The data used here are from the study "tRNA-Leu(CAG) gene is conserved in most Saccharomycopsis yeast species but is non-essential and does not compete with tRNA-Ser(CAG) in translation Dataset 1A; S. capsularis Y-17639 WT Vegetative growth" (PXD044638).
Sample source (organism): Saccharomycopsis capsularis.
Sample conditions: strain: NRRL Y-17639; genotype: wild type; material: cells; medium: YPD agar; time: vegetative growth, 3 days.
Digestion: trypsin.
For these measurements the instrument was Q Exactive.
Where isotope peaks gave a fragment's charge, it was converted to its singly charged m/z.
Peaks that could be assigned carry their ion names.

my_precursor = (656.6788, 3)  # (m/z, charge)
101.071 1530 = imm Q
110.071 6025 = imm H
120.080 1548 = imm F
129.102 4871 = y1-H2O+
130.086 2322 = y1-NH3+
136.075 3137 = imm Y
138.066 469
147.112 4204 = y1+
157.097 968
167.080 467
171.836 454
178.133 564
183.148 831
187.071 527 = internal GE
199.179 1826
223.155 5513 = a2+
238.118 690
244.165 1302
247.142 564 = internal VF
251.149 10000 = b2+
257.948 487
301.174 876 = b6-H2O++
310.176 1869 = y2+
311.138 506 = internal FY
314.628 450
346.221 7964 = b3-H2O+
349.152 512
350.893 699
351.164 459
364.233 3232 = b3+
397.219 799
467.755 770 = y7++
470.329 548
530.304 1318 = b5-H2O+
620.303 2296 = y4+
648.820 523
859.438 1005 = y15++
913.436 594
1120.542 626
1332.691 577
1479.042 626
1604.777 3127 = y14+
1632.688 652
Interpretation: HLIPSAQTGESKVFYYK
Match probability: 0.90
PTMs: none
Chemical formula: C92H138N22O26
Error: -0.4 ppm
Explained intensity: 81%
Backbone bonds with an ion: 6 of 16
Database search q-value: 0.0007
Protein match: 14-3-3 family protein (DASC09_063320, A0AAV5QVW4)
Position in protein: 108-124
Measured neutral mass: 1967.015 Da
Order not fixed by the main ion series: H1-L2, P4-E10, S11-V13, F14-Y15